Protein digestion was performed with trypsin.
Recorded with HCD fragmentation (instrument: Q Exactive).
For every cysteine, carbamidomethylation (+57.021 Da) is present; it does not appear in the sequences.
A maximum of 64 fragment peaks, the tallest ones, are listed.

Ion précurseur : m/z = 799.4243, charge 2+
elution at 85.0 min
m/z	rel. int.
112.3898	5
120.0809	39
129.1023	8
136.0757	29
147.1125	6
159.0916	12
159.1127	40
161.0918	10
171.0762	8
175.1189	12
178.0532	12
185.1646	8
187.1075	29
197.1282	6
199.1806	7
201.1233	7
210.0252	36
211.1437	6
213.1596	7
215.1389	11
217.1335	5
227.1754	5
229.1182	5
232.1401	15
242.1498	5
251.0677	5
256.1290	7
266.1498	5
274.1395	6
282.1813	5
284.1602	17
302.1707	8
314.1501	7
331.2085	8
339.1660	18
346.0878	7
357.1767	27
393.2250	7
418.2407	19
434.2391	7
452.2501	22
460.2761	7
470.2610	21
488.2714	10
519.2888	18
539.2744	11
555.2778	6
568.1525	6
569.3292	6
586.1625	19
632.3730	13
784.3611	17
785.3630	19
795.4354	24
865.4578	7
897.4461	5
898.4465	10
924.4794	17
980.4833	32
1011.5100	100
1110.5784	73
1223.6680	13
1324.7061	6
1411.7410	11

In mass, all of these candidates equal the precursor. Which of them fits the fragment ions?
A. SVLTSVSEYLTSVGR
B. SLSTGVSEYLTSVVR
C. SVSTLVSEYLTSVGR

The answer is C. Totals of matched b and y ions: 13 for A, 2 for B and 16 for C.

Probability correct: 0.99
What each peak is: 1011.51 y9, 1110.58 y10, 159.11 a2, 187.11 b2, 136.08 imm Y, 357.18 b4-H2O, 795.44 y7, 470.26 b5-H2O, 418.24 y4, 519.29 y5, 924.48 y8, 284.16 internal STL-H2O, 232.14 y2, 632.37 y6, 1223.67 y11, 175.12 y1, 215.14 internal TL, 1411.74 y13, 488.27 b5, 185.16 internal LV-CO, 302.17 internal STL, 331.21 y3, 213.16 internal LV, 460.28 a5, 256.13 b3-H2O, 569.33 b6-H2O, 1324.71 y12, 197.13 internal TL-H2O, 274.14 b3